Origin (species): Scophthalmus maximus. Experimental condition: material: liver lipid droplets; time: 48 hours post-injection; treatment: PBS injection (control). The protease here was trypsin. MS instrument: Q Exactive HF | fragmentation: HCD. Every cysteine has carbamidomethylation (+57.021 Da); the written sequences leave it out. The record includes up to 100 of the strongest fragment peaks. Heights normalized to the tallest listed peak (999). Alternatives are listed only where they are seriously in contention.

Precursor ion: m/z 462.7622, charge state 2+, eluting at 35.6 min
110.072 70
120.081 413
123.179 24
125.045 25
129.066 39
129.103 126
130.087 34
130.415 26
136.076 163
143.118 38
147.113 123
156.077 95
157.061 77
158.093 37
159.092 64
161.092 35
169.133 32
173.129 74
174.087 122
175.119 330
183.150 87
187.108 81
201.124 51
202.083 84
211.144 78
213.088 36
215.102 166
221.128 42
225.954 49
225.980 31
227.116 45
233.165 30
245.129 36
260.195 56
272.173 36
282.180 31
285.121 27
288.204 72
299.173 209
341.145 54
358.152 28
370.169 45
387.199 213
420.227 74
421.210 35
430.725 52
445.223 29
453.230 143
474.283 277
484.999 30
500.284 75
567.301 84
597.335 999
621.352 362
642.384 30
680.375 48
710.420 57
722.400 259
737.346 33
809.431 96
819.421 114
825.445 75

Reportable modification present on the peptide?
None to report.

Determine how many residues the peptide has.
Residues: 8.

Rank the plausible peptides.
VDIPLPDR (prob. 0.99)

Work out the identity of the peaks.
175.119 is y1 +R, 387.199 is y3 +PD, 500.284 is y4 +L, 597.335 is y5 +P, 299.173 is y5++, 710.420 is y6 +I, 825.445 is y7 +D, 215.102 is b2 +VD, 158.093 is y1-NH3, 370.169 is y3-NH3, 187.108 is a2

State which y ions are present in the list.
y1, y3, y4, y5, y6 and y7.

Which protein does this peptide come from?
Cytochrome c oxidase subunit 4 (F2P81_011931, A0A6A4SVC8), residues 135 to 142; number of other genes with the same peptide: 1.